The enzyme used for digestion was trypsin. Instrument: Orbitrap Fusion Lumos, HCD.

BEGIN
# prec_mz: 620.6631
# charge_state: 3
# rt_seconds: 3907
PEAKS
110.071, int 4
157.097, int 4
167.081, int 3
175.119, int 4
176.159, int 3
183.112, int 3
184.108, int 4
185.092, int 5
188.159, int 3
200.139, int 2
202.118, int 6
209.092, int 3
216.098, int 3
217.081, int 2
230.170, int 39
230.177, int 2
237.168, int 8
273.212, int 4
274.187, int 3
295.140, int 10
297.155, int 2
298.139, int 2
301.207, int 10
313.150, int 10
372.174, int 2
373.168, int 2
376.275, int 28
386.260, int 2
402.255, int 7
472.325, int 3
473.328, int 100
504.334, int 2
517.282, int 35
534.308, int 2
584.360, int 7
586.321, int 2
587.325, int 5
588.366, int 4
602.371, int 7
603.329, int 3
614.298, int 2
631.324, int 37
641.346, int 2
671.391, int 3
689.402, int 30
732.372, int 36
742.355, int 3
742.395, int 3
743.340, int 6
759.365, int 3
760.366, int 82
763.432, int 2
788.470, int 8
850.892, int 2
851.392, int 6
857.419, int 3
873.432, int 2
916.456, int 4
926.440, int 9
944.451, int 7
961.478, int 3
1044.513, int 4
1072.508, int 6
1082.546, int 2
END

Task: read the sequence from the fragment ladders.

With a charge of 3+, the precursor at m/z 620.6631 amounts to 1858.967 Da as a neutral molecule.

y series from the C-terminal end, starting value H2O + H+ (19.018):
y1 376.275: +357.257 = K(+229.16)
y2 473.328: +97.053 = P
y3 602.371: +129.043 = E
y4 689.402: +87.031 = S
y5 788.470: +99.068 = V
Last y -> MH+ (whole peptide): 1071.50 = a stretch of undetermined residues

Take a proton (1.007) as the start and read the b series from the N-terminus:
b1 301.207: +300.200 = A with the terminal +229.16
b2 402.255: +101.048 = T
b3 517.282: +115.027 = D
b4 631.324: +114.042 = N
b5 760.366: +129.042 = E
b6 857.419: +97.053 = P
b7 944.451: +87.032 = S
b8 1072.508: +128.057 = Q

Answer: the peptide is [+229.1629]-ATDNEPSQVSEPK[+229.1629], with calculated mass 1858.968 Da.

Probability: 99%
Fragment ions:
* 376.275 = y1
* 473.328 = y2
* 237.168 = y2++
* 602.371 = y3
* 689.402 = y4
* 788.470 = y5
* 301.207 = b1
* 402.255 = b2
* 517.282 = b3
* 631.324 = b4
* 760.366 = b5
* 857.419 = b6
* 944.451 = b7
* 1072.508 = b8
* 584.360 = y3-H2O
* 671.391 = y4-H2O
* 614.298 = b4-NH3
* 742.355 = b5-H2O
* 743.340 = b5-NH3
* 926.440 = b7-H2O
* 273.212 = a1
* 603.329 = a4
* 732.372 = a5
* 916.456 = a7
* 1044.513 = a8
* 157.097 = int PS-CO
* 167.081 = int PS-H2O
* 185.092 = int PS
* 216.098 = int SQ
* 217.081 = int TD
* 295.140 = int PSQ-H2O
* 313.150 = int PSQ
* 230.170 = cleaved tag